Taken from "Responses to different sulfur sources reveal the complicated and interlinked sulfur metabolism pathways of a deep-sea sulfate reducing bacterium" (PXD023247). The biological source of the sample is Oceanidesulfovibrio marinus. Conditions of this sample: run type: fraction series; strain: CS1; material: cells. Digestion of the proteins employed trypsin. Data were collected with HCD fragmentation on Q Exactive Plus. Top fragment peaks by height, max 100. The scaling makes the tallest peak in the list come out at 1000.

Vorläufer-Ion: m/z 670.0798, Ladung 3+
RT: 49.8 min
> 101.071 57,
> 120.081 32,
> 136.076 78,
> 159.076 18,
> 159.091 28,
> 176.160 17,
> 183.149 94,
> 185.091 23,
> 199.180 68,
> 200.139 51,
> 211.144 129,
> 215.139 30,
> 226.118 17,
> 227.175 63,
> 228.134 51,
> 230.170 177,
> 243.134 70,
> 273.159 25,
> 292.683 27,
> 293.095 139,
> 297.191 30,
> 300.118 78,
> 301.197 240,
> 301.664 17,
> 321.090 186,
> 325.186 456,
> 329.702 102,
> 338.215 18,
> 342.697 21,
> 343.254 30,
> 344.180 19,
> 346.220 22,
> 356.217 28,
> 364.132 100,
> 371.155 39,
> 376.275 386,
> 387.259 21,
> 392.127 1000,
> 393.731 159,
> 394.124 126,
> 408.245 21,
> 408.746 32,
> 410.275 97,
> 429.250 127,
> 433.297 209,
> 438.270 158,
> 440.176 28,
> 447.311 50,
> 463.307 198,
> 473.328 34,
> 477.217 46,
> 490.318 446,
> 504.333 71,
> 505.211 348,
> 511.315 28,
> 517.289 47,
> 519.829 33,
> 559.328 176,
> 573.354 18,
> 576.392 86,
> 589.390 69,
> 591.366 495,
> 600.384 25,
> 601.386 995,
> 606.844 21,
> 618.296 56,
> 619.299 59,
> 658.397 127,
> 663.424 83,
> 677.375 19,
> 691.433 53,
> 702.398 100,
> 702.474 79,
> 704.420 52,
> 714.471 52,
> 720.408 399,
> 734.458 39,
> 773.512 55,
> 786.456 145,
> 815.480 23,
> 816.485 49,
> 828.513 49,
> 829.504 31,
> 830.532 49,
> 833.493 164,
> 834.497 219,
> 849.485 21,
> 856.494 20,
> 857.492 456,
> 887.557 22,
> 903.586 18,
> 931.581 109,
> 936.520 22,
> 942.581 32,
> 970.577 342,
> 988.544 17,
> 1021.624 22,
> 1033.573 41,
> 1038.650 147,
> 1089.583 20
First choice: [TMT6plex]-ITDVQAIPLNIPQK[TMT6plex] (0.99)
Modifications: a TMT 6/10/11-plex tag on the N-terminus and a TMT 6/10/11-plex tag on K14
Theoretical neutral mass: 2007.2134 Da
Precursor mass error: +2.1 ppm
Explained intensity: 39%
Backbone bonds with an ion: 11 of 13
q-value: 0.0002
Labelled peaks: y1 (376.275); y2 (504.333); y3 (601.386); y3 2+ (301.197); y4 (714.471); y5 (828.513); y7 (1038.650); y7 2+ (519.829); y13 2+ (833.493); b1 (343.254); b3 (559.328); b4 (658.397); b5 (786.456); b6 (857.492); b7 (970.577); y3-NH3 2+ (292.683); y7-NH3 (1021.624); y7-NH3 2+ (511.315); a7 (942.581); internal PLN (325.186); internal IPLN (438.270); imm Q (101.071); tag ion (230.170)